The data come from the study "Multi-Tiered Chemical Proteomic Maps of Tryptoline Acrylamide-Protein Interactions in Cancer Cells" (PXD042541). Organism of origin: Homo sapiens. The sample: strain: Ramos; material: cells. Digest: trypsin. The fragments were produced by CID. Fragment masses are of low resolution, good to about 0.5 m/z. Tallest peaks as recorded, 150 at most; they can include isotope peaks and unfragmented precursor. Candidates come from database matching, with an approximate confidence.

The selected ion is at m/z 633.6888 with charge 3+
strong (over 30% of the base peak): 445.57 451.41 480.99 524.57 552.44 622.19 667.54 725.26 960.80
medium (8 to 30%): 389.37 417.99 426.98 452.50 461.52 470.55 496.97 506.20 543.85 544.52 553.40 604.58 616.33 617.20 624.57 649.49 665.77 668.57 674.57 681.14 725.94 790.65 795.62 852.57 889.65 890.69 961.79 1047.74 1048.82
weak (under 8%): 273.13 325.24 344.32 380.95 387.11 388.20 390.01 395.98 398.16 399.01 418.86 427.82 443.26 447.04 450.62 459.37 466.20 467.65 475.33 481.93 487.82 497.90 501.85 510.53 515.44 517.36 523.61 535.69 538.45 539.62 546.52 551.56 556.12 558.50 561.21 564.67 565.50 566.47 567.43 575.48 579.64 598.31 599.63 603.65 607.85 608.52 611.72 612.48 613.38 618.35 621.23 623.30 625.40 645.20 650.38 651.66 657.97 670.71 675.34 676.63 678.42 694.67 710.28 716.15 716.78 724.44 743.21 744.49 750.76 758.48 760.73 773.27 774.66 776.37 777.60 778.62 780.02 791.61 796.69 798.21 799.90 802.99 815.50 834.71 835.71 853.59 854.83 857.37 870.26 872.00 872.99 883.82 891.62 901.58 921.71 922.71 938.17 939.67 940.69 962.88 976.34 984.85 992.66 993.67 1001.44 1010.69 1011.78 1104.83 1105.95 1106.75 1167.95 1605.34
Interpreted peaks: 725.26 b11²⁺, 480.99 b6²⁺, 451.41 y1, 445.57 b5²⁺, 667.54 y3, 552.44 y2, 524.57 b7²⁺, 960.80 b6, 470.55 y6²⁺, 889.65 b5, 674.57 b10²⁺, 553.40 y2 isotope, 543.85 b8-H2O²⁺, 426.98 y5²⁺, 506.20 y7²⁺, 617.20 b9²⁺, 461.52 y6-H2O²⁺, 790.65 b4, 496.97 y7-H2O²⁺, 668.57 y3 isotope, 1047.74 b7, 852.57 y5, 890.69 b5 isotope, 961.79 b6 isotope, 649.49 y3-H2O, 452.50 y1 isotope, 1048.82 b7 isotope, 604.58 b3, 795.62 y4, 665.77 b10-H2O²⁺, 791.61 b4 isotope, 650.38 y3-H2O isotope, 1104.83 b8, 853.59 y5 isotope, 796.69 y4 isotope, 939.67 y6, 1105.95 b8 isotope, 777.60 y4-H2O, 1010.69 y7, 940.69 y6 isotope, 778.62 y4-H2O isotope
Rank 1: (tmtpro)-GLEWVASGQDTK(tmtpro), 99%
Modified residues: a TMTpro tag on the N-terminus and a TMTpro tag on K12 | Chemical formula: C72[13C]14H137N17[15N]4O26 | Calculated mass: 1898.0395 Da | Bond coverage: 9 of 11 | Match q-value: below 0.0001 | From protein: Fanconi anemia group G protein (FANCG, O15287) | Position in protein: 521-532 | Measured neutral mass: 1898.045 Da | Order taken from the database: G1-E3